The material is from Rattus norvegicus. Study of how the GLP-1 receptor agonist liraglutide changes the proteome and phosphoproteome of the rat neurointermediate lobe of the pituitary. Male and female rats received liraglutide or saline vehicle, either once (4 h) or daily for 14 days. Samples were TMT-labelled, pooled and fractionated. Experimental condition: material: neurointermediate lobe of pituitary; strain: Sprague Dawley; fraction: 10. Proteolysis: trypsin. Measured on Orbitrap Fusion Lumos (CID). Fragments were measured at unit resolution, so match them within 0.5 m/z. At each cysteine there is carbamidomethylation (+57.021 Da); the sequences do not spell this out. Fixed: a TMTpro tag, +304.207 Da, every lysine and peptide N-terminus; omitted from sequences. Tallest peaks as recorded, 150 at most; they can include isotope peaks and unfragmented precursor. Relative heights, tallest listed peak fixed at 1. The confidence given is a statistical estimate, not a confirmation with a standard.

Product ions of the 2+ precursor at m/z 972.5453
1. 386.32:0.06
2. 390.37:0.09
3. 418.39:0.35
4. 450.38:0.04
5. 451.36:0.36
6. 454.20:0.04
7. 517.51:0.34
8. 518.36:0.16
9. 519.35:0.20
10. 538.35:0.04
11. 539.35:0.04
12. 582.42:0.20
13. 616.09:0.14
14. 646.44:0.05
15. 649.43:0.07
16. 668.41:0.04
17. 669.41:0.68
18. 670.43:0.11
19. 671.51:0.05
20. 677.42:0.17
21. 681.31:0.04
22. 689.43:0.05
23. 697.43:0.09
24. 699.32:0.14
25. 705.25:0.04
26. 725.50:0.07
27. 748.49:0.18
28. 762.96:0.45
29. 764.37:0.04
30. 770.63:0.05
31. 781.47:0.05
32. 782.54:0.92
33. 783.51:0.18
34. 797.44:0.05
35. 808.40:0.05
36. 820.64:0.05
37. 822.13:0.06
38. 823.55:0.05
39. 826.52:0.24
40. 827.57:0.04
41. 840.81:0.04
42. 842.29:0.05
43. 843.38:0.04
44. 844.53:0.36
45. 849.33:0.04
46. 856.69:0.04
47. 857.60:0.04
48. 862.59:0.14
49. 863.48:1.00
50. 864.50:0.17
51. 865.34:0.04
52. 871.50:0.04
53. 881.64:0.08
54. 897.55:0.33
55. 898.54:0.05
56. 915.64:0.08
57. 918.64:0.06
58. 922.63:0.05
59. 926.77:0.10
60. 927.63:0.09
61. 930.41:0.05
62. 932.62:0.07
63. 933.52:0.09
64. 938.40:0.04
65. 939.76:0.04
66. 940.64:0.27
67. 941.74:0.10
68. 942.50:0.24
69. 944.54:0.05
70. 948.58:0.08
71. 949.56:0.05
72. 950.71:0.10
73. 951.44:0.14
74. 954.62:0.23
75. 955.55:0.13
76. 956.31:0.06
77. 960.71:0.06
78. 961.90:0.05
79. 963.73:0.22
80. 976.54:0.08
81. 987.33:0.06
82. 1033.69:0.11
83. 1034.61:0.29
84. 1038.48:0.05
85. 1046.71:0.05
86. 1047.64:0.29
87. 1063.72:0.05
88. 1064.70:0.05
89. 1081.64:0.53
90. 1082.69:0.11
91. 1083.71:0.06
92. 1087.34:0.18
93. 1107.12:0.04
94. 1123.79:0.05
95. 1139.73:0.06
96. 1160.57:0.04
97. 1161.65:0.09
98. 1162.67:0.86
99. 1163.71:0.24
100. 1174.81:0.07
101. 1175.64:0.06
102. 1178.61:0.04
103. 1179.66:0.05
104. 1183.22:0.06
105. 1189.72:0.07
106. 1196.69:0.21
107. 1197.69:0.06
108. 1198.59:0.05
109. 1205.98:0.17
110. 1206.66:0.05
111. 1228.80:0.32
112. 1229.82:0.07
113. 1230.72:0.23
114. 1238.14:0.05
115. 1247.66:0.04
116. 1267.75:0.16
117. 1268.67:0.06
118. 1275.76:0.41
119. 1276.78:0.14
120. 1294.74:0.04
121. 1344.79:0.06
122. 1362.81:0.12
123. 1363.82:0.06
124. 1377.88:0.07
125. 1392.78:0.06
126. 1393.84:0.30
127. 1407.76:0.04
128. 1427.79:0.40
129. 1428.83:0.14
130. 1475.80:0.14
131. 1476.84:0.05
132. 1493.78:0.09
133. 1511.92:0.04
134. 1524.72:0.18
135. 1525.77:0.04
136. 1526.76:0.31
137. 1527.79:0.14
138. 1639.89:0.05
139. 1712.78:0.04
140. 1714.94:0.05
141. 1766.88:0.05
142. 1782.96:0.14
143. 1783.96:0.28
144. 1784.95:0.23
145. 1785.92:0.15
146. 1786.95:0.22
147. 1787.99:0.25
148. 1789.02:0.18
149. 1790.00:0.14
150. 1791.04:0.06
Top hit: LVCADIADISMK
Reliability: 0.99
Modifications: only the fixed ones
Formula: C72[13C]14H148N16[15N]4O25S2
Intensity explained: 50%
Cleavages seen: 11 of 11
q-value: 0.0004
Species: Rattus norvegicus
Neutral mass: 1943.076 Da
Order taken from the database: none
Assignments:
| m/z | ion |
|---|---|
| 390.37 | a1 |
| 418.39 | b1 |
| 451.36 | y1 |
| 517.51 | b2 |
| 582.42 | y2 |
| 649.43 | a3 |
| 669.41 | y3 |
| 670.43 | y3 13C |
| 677.42 | b3 |
| 748.49 | b4 |
| 782.54 | y4 |
| 783.51 | y4 13C |
| 863.48 | b5 |
| 864.50 | b5 13C |
| 897.55 | y5 |
| 898.54 | y5 13C |
| 948.58 | a6 |
| 963.73 | prec-H2O^2 |
| 976.54 | b6 |
| 1047.64 | b7 |
| 1063.72 | y7-H2O |
| 1064.70 | y7-NH3 |
| 1081.64 | y7 |
| 1082.69 | y7 13C |
| 1162.67 | b8 |
| 1163.71 | b8 13C |
| 1178.61 | y8-H2O |
| 1179.66 | y8-NH3 |
| 1196.69 | y8 |
| 1197.69 | y8 13C |
| 1267.75 | y9 |
| 1268.67 | y9 13C |
| 1275.76 | b9 |
| 1276.78 | b9 13C |
| 1344.79 | b10-H2O |
| 1362.81 | b10 |
| 1363.82 | b10 13C |
| 1427.79 | y10 |
| 1428.83 | y10 13C |
| 1475.80 | b11-H2O |
| 1476.84 | b11-H2O 13C |
| 1493.78 | b11 |
| 1526.76 | y11 |
| 1527.79 | y11 13C |